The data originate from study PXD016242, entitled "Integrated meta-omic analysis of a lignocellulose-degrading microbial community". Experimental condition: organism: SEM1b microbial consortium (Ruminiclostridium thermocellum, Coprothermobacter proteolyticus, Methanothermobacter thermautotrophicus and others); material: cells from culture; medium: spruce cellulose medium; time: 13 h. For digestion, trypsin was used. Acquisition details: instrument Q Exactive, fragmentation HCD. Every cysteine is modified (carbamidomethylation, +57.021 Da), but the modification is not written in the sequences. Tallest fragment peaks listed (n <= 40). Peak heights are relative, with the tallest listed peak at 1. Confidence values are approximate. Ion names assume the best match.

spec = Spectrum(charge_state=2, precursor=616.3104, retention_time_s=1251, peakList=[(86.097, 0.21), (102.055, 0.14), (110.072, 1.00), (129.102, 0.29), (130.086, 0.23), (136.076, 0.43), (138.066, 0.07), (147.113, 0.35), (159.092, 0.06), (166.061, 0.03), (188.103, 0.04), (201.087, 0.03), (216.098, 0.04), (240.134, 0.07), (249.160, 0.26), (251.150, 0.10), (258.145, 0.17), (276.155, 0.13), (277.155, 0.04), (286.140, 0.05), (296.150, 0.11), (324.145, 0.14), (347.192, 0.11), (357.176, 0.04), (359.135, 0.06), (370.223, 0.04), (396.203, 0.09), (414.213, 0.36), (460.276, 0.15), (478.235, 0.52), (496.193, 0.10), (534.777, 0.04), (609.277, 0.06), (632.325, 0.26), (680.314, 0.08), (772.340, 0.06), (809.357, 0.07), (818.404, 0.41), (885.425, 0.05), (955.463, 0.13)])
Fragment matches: {"y1": 147.113, "y2": 276.155, "y3": 347.192, "y4": 460.276, "y6": 632.325, "y7": 818.404, "y8": 955.463, "y8(2+)": 478.235, "y9(2+)": 534.777, "b2": 277.155, "b3": 414.213, "b6": 772.340, "b7": 885.425, "y1-18": 129.102, "y1-17": 130.086, "y2-18": 258.145, "b3-18": 396.203, "a2": 249.160, "int. AE": 201.087, "int. LH": 251.150, "int. GDL": 286.140, "int. HW-28": 296.150, "int. HW": 324.145, "int. GDLA": 357.176, "int. WGD": 359.135, "int. HWGD": 496.193, "imm. L/I": 86.097, "imm. E": 102.055, "imm. H": 110.072, "imm. Y": 136.076, "imm. W": 159.092}
Best match: YLHWGDLAEK, probability 99%
PTMs: none
Theoretical neutral mass: 1230.6033 Da
Error: +2.4 ppm
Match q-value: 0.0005
Measured neutral mass: 1230.606 Da
Residues the ladder does not order: G5-D6